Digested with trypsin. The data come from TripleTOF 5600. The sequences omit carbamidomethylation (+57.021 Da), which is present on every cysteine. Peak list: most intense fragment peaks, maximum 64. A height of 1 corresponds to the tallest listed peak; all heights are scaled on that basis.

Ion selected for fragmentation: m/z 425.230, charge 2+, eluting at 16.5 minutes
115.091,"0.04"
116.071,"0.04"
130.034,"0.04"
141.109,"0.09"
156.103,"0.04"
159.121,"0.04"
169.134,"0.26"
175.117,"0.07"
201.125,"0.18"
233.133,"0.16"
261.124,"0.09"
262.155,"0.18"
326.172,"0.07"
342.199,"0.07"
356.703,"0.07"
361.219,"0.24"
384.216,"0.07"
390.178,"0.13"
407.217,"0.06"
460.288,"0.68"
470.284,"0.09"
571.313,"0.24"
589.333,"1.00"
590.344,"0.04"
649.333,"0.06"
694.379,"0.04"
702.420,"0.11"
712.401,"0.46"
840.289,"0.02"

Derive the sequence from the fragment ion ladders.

The precursor, m/z 425.230 with charge state 2+, has neutral mass 848.445 Da.

In the y series, reading runs from the C-terminus and begins at water plus a proton (19.018):
y1 175.117: +156.099 = R
y2 262.155: +87.038 = S
y3 361.219: +99.064 = V
y5 589.333: +228.114 = a gap consistent with D + L/I, or E + V
y6 702.420: +113.087 = L/I
End of the y ladder to MH+: 147.03 = M(+15.99)

That gives M[Oxidation]L{228.114}VSR; these steps do not settle the rest. I and L are not distinguished.

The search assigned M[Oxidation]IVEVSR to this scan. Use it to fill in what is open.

Gap 228.114 -> VE (228.111)
The peptide's calculated mass is 848.443 Da.

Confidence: fairly confident, 85%
Other candidates: M[Oxidation]IEVVSR [doubtful, 10%]
Peak identities (top candidate): 175.117: y1; 233.133: a2; 261.124: b2; 262.155: y2; 361.219: y3; 571.313: y5-H2O; 589.333: y5; 702.420: y6